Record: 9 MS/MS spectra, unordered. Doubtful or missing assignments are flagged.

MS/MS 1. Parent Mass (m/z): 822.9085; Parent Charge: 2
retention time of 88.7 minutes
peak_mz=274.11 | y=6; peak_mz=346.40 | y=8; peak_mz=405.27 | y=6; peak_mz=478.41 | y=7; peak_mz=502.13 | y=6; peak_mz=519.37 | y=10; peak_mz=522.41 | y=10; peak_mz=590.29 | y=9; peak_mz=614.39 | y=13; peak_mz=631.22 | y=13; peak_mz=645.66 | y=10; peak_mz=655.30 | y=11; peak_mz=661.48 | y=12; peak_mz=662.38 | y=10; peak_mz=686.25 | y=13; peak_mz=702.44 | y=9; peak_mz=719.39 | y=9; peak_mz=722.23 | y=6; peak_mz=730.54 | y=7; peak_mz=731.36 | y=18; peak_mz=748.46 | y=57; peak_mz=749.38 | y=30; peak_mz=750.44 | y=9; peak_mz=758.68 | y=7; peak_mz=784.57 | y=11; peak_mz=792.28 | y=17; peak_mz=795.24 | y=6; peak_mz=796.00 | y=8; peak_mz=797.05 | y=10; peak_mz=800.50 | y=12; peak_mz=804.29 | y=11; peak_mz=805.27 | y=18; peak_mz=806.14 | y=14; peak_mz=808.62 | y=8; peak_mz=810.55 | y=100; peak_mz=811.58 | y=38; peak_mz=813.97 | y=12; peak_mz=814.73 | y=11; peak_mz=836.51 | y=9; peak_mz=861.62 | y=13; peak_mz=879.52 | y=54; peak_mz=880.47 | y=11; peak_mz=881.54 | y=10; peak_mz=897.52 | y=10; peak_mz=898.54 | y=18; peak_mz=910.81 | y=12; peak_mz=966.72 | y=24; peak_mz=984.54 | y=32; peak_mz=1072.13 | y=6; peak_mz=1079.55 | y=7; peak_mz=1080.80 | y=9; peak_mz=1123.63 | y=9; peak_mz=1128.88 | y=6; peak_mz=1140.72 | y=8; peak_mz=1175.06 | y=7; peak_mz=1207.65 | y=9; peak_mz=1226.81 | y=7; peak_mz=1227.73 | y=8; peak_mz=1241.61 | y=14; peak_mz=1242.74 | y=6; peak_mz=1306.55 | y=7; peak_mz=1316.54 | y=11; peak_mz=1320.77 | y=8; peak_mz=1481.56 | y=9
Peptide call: (-17.03)-QLISEETISAANTER
Est. probability: 0.90
Lower-ranked matches: none
Formula: C68H113N19O28
Monoisotopic mass: 1643.8002 Da
Bonds covered: 6 of 14
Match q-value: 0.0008
Source protein: Uncharacterized protein YxeQ (yxeQ, P54956)
Protein's organism: Bacillus subtilis
Ions assigned:
- 748.46: y7
- 879.52: b8-H2O
- 984.54: b9
- 749.38: y7 13C
- 861.62: y8
- 813.97: precursor-H2O^2+
- 661.48: y6
- 784.57: b7
- 880.47: b8-H2O 13C
- 897.52: b8
- 519.37: y4
- 590.29: y5
- 730.54: y7-H2O
- 758.68: y14-H2O^2+
- 405.27: y3

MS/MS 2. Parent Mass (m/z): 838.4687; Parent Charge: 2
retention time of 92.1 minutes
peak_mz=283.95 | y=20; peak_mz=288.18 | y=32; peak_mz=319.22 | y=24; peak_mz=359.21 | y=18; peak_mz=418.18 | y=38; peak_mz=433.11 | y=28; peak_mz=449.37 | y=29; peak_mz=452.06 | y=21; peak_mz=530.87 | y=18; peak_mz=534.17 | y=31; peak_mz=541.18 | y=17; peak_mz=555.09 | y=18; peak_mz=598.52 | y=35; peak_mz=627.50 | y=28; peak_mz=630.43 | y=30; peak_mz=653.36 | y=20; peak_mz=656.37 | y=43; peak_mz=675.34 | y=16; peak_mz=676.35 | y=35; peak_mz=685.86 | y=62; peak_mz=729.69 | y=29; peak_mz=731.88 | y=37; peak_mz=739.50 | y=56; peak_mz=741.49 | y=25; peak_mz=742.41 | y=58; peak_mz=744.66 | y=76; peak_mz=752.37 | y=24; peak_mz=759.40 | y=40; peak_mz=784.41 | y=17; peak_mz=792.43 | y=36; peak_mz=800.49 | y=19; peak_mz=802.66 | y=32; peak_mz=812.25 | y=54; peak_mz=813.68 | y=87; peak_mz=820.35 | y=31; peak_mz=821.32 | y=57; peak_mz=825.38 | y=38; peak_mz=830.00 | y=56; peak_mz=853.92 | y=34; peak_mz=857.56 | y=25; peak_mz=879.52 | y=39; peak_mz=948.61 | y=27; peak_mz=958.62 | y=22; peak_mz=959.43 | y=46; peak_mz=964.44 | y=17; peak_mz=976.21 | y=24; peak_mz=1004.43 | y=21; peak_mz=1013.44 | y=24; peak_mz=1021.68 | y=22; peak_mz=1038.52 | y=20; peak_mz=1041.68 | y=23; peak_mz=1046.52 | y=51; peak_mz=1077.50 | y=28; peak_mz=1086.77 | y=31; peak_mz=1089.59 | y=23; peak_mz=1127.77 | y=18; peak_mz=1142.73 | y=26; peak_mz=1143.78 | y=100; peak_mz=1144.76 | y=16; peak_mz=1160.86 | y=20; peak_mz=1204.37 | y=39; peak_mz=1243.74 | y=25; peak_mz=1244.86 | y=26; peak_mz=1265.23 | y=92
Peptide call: VGFETGEVQVVLVTAK
Est. probability: 0.90
Lower-ranked matches: none
Formula: C76H126N18O24
Monoisotopic mass: 1674.9192 Da
Bonds covered: 7 of 15
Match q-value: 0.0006
Source protein: Uncharacterized RNA methyltransferase YfjO (yfjO, O31545)
Protein's organism: Bacillus subtilis
Ions assigned:
- 1046.52: b10
- 418.18: y4
- 534.17: b5
- 630.43: y6
- 729.69: y7
- 433.11: b4
- 1142.73: y11
- 1243.74: y12
- 857.56: y8
- 319.22: y3

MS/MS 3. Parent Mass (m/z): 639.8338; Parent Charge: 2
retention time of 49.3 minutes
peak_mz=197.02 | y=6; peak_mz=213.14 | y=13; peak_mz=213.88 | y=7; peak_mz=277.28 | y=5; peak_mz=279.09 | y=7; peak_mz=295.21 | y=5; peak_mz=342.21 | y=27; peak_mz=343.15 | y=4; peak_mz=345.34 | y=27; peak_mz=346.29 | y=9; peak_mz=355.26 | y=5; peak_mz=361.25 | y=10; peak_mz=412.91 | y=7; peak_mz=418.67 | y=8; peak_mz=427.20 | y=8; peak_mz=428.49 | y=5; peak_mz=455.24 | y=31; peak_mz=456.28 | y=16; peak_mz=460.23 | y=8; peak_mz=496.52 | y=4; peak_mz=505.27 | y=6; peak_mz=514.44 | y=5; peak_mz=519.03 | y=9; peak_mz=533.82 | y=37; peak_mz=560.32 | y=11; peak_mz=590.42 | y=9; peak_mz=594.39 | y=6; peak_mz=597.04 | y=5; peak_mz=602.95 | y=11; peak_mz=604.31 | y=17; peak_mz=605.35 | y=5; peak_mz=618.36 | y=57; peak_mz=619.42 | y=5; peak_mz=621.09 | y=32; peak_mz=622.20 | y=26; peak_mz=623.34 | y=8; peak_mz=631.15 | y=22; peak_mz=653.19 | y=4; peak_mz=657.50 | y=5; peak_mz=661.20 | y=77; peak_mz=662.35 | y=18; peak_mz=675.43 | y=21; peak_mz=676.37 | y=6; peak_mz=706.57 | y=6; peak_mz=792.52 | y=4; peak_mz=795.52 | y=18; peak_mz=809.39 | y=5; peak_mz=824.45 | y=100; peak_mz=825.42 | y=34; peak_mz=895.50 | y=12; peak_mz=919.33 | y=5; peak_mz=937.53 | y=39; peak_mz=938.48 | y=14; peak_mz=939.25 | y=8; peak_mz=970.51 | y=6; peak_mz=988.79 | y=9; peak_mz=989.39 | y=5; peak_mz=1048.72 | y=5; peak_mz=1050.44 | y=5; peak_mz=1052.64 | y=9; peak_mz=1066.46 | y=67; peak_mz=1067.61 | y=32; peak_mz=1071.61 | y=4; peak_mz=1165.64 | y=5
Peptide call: IVEIYGPESSGK
Est. probability: 0.98
Lower-ranked matches: none
Formula: C57H91N13O20
Monoisotopic mass: 1277.6503 Da
Bonds covered: 6 of 11
Ions assigned:
- 824.45: y8
- 661.20: y7
- 1066.46: y10
- 618.36: b5
- 937.53: y9
- 533.82: y10^2+
- 825.42: y8 13C
- 1067.61: y10 13C
- 455.24: b4
- 342.21: b3
- 631.15: precursor-H2O^2+
- 675.43: b6
- 662.35: y7 13C
- 604.31: y6
- 938.48: y9 13C
- 213.14: b2
- 361.25: y4-NH3
- 590.42: a5
- 427.20: a4
- 412.91: y8^2+
- 970.51: b9-H2O
- 676.37: b6 13C
- 619.42: b5 13C
- 1165.64: y11
- 657.50: b6-H2O
- 605.35: y6 13C

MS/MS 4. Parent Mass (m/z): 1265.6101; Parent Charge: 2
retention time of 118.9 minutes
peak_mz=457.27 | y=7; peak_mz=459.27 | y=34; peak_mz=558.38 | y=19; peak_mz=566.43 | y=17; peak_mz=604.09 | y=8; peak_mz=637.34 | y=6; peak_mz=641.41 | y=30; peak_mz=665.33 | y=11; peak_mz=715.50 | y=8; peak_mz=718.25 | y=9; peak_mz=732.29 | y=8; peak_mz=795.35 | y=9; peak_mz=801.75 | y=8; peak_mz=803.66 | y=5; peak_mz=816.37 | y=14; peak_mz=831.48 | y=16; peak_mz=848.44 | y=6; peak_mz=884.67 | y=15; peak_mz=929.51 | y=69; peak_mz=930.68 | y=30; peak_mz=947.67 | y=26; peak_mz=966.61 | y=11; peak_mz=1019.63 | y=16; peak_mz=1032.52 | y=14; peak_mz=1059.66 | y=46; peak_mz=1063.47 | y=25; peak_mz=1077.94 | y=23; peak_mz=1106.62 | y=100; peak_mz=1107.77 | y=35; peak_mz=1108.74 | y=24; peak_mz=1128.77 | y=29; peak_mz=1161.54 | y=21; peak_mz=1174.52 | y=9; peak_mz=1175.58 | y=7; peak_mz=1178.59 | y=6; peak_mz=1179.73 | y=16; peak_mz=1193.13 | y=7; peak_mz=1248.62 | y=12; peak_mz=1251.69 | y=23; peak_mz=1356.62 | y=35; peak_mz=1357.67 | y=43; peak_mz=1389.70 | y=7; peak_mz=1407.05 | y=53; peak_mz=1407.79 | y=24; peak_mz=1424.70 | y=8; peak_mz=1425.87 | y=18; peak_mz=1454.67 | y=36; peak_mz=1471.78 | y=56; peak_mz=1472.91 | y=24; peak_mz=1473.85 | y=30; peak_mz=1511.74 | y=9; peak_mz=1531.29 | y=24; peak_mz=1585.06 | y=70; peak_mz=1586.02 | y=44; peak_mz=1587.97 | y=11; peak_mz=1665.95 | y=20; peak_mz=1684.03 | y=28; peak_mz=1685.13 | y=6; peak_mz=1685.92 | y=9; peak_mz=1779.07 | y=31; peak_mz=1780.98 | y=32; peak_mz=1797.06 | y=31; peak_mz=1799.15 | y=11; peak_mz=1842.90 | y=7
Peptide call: DDFNEIIVLDSYSTDDTVDIIK
Est. probability: 0.90
Lower-ranked matches: none
Formula: C111H172N24O43
Monoisotopic mass: 2529.2010 Da
Bonds covered: 9 of 21
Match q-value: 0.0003
Source protein: SPbeta prophage-derived glycosyltransferase SunS (sunS, O31986)
Protein's organism: Bacillus subtilis
Ions assigned:
- 1106.62: y10
- 1585.06: y14
- 929.51: b8-NH3
- 1471.78: y13
- 1059.66: b9
- 1586.02: y14 13C
- 1356.62: y12
- 1107.77: y10 13C
- 1797.06: y16
- 930.68: b8-NH3 13C
- 1684.03: y15
- 1407.79: b12-NH3
- 1472.91: y13 13C
- 1251.69: y11-H2O
- 1665.95: y15-H2O
- 1019.63: y9
- 1511.74: b13
- 1424.70: b12
- 1842.90: b16
- 1685.13: y15 13C
- 803.66: y7

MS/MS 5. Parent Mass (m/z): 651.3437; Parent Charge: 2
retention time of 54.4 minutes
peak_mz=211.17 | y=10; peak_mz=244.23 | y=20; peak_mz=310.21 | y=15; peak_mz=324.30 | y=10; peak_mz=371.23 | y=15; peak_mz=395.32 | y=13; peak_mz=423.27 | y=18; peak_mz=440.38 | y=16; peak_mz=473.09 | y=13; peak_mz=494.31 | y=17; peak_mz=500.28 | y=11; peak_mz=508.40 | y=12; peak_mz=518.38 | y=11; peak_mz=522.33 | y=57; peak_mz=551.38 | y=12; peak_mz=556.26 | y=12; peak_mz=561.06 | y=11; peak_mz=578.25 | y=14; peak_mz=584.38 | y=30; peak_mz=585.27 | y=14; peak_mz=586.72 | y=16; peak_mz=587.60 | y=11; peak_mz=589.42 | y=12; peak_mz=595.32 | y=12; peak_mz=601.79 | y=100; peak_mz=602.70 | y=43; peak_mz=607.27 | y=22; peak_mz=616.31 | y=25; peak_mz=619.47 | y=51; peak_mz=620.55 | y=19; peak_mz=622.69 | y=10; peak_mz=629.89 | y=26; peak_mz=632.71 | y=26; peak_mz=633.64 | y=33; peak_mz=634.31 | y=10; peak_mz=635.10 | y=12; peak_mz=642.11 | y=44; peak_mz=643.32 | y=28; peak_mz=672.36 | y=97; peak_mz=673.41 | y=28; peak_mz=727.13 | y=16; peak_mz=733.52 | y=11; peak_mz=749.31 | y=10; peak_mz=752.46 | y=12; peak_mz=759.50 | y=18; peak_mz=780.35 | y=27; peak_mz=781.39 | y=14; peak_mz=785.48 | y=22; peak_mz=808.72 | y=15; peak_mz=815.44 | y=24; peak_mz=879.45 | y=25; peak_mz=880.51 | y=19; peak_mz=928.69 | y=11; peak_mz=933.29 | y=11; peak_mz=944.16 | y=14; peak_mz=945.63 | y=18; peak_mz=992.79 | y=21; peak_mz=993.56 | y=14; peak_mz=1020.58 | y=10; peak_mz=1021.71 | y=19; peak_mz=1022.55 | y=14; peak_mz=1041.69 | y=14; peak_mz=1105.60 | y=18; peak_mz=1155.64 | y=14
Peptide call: VPLLVM(+15.99)QAGDDK
Est. probability: 0.99
Lower-ranked matches: none
Formula: C56H96N14O19S
Monoisotopic mass: 1300.6697 Da
Bonds covered: 7 of 11
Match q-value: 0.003
Source protein: Phospholipase YtpA (ytpA, O34705)
Protein's organism: Bacillus subtilis
Ions assigned:
- 601.79: y11^2+
- 522.33: b5
- 642.11: precursor-H2O^2+
- 633.64: y6
- 780.35: y7
- 879.45: y8
- 616.31: y6-NH3
- 423.27: b4
- 1105.60: y10
- 440.38: y8^2+
- 310.21: b3
- 1155.64: b11
- 781.39: y7 13C
- 395.32: a4

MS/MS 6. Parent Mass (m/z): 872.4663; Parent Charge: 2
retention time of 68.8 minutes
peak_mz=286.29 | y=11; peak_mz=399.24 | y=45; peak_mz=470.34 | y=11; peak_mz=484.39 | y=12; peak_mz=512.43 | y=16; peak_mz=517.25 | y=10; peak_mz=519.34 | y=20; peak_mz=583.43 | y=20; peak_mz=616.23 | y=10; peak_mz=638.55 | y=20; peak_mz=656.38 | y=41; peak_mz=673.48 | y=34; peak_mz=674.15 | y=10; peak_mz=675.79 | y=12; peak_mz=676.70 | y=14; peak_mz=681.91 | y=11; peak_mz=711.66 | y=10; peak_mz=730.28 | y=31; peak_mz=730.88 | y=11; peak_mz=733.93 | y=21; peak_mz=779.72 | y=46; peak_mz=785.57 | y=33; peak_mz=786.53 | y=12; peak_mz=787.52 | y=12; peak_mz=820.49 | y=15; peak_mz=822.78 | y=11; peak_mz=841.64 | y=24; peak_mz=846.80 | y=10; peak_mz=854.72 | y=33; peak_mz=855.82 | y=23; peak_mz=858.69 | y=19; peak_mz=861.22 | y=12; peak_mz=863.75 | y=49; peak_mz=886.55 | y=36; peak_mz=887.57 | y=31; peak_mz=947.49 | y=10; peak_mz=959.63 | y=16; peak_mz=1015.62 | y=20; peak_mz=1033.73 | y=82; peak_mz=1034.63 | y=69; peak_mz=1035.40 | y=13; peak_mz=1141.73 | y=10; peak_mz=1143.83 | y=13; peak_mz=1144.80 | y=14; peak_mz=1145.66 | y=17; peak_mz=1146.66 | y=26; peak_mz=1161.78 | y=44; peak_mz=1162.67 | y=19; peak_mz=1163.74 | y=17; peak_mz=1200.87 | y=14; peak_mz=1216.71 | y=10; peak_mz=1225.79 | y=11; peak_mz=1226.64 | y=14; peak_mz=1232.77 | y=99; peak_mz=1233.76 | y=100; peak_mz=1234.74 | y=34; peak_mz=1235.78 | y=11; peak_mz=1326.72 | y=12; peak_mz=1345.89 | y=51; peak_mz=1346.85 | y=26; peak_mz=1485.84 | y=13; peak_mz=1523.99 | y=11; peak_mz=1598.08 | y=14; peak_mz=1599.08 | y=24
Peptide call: GEVIIAQFTEHTSAIK
Est. probability: 0.99
Lower-ranked matches: none
Formula: C78H126N20O25
Monoisotopic mass: 1742.9203 Da
Bonds covered: 12 of 15
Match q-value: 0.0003
Source protein: Transcription attenuation protein MtrB (mtrB, P19466)
Protein's organism: Bacillus subtilis
Ions assigned:
- 1232.77: y11
- 1033.73: y9
- 1345.89: y12
- 863.75: precursor-H2O^2+
- 779.72: y14^2+
- 399.24: b4
- 1161.78: y10
- 656.38: y6
- 886.55: y8
- 673.48: y12^2+
- 785.57: y7
- 730.28: y13^2+
- 1346.85: y12 13C
- 841.64: b8-NH3
- 519.34: y5
- 638.55: y6-H2O
- 583.43: b6
- 1015.62: y9-H2O
- 858.69: b8
- 1162.67: y10 13C
- 959.63: b9
- 512.43: b5
- 1598.08: b15
- 484.39: a5
- 1326.72: b12
- 786.53: y7 13C
- 1225.79: b11
- 286.29: b3
- 711.66: b7

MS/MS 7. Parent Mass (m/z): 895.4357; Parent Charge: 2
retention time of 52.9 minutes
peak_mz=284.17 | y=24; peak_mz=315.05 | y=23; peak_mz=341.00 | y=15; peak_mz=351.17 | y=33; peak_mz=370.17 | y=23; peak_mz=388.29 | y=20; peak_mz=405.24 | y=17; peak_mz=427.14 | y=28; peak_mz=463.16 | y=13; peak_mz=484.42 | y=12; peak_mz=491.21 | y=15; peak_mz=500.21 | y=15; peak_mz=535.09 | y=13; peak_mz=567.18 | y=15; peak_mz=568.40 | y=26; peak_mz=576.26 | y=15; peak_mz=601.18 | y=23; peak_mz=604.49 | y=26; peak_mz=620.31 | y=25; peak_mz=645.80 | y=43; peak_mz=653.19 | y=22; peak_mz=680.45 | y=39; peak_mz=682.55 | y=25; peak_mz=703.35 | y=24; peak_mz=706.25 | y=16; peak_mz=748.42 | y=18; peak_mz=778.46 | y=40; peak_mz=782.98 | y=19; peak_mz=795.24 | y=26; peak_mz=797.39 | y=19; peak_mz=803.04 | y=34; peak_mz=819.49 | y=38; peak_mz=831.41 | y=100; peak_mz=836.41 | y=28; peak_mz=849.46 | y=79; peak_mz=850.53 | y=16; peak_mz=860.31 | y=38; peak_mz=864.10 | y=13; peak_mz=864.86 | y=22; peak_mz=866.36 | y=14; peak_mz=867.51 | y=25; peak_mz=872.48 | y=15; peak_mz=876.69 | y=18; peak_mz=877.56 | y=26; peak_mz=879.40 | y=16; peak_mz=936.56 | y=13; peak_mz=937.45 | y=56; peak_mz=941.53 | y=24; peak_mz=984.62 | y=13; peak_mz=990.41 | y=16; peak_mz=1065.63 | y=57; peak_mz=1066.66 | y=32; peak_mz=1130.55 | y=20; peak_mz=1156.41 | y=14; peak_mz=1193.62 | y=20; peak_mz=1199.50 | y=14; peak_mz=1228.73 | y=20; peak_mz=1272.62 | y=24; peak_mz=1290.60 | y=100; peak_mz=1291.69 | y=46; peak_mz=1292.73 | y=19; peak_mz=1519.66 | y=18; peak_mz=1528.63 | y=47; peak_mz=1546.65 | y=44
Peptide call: TGIDLPQESAGM(+15.99)QTTPK
Est. probability: 0.90
Lower-ranked matches: none
Formula: C74H124N20O29S
Monoisotopic mass: 1788.8564 Da
Bonds covered: 7 of 16
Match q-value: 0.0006
Source protein: Penicillin-binding protein H (pbpH, Q796K8)
Protein's organism: Bacillus subtilis
Ions assigned:
- 1290.60: y12
- 849.46: y8
- 1065.63: y10
- 1291.69: y12 13C
- 1546.65: b15
- 645.80: y12^2+
- 778.46: y7
- 1066.66: y10 13C
- 836.41: b8-H2O
- 703.35: y6-H2O
- 941.53: b9
- 1272.62: y12-H2O
- 1193.62: y11
- 850.53: y8 13C
- 500.21: b5
- 1199.50: b12-NH3
- 936.56: y9

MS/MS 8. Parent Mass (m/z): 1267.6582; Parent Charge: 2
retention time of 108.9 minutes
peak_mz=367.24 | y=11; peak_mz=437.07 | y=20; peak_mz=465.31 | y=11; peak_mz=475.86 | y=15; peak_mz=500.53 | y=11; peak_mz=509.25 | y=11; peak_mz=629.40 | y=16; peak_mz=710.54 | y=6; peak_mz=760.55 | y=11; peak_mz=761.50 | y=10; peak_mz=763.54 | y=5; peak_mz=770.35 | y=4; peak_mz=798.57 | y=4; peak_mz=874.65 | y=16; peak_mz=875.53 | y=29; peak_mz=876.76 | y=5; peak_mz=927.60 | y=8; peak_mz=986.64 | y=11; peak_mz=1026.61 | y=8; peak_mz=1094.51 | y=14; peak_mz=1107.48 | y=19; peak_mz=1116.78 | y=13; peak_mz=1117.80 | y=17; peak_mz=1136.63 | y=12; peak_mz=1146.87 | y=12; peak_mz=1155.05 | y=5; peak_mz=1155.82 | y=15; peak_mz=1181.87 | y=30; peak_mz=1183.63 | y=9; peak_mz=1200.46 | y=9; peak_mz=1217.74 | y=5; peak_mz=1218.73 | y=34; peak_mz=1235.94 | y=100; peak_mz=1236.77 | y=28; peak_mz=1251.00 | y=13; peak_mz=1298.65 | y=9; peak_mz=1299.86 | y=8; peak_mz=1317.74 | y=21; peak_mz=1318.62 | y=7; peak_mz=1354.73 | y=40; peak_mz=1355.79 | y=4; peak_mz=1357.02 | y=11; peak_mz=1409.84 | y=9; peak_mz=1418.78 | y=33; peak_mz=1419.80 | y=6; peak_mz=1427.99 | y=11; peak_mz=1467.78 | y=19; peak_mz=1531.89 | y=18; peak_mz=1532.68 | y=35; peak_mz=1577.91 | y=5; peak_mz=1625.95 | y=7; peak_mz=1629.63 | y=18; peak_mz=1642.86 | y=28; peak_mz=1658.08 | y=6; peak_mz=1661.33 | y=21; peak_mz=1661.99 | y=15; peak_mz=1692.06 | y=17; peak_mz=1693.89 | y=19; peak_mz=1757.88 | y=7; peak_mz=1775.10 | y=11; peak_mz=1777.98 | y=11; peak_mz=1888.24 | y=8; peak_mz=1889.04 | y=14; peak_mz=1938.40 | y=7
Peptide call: IEFEKLDQITVEEVM(+15.99)LTDIPR
Est. probability: 0.90
Lower-ranked matches: none
Formula: C112H184N26O38S
Monoisotopic mass: 2533.2986 Da
Bonds covered: 9 of 20
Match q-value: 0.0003
Source protein: Cyclic di-AMP receptor B (darB, O31698)
Protein's organism: Bacillus subtilis
Ions assigned:
- 1218.73: y10
- 1418.78: y12
- 875.53: b7
- 1642.86: y14-NH3
- 1317.74: y11
- 1531.89: y13
- 629.40: b5-H2O
- 1116.78: b9
- 1146.87: y19^2+
- 1775.10: y15
- 500.53: y4
- 986.64: b8-NH3
- 760.55: b6
- 367.24: y3-H2O
- 1888.24: y16
- 1318.62: y11 13C
- 1757.88: y15-NH3
- 1419.80: y12 13C
- 1217.74: b10

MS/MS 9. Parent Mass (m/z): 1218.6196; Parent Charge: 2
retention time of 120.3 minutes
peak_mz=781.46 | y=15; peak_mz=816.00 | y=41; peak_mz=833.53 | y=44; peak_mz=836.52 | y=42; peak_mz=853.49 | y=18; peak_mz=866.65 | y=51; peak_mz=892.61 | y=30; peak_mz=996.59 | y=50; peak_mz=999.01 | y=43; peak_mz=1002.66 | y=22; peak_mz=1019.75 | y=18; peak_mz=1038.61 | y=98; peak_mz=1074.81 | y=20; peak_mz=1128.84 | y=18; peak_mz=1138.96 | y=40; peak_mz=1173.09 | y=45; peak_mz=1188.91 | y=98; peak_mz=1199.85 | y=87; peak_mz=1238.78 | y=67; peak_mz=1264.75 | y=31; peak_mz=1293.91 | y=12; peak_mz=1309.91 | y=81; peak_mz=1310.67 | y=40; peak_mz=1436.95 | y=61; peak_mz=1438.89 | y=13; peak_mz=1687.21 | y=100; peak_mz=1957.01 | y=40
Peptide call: ISLQSDQLLEATVGQFMIEADK
Est. probability: 0.60
Lower-ranked matches: none
Ions assigned:
- 1038.61: y9
- 1309.91: y12
- 1238.78: y11
- 853.49: y7
- 1438.89: y13 or b14-NH3

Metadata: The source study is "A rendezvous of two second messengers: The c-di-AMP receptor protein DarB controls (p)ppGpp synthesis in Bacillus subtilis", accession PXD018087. The sample was sourced from Bacillus subtilis subsp. subtilis str. 168. Sample details: strain: 168; material: affinity pull-down eluate; extract: SDS-PAGE gel band, in-gel trypsin digest. Digestion protease: trypsin. The experiment used CID for fragmentation. Fragment tolerance: 0.5 m/z.